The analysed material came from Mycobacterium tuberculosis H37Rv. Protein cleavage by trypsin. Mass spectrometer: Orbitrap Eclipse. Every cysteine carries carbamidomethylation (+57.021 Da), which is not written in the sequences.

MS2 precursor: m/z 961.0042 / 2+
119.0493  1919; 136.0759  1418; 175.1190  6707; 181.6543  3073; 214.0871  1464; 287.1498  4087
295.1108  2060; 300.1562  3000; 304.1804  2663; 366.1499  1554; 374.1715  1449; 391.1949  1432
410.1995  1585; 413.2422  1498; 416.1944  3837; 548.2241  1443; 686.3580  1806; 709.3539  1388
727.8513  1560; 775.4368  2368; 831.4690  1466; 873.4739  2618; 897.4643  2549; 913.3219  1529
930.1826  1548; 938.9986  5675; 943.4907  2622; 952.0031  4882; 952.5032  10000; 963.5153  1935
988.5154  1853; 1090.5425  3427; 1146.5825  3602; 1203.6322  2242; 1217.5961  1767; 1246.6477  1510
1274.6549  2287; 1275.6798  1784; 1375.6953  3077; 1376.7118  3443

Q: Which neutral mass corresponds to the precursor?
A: With 1.00728 as the proton mass, (m/z − 1.00728) × 2 = 1919.994 Da.

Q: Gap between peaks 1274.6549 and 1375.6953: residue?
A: Measured gap 101.0404 versus residue mass 101.0477: a match to threonine (T).

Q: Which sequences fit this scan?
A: FREITALEGEVATLSER
Estimated confidence: firm, 99%
Next best: none close

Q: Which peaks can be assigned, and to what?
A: 952.5032: parent-NH3++, 175.1190: y1, 952.0031: parent-H2O++, 287.1498: b2-NH3, 416.1944: b3-NH3, 1146.5825: b10, 1090.5425: y10, 1375.6953: y13, 300.1562: internal LEG, 304.1804: b2, 943.4907: b8-NH3, 775.4368: y7, 1274.6549: y12, 1203.6322: y11, 831.4690: b7, 374.1715: y3-NH3, 391.1949: y3

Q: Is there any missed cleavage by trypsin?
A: The chain stayed uncut after R2, which makes 1.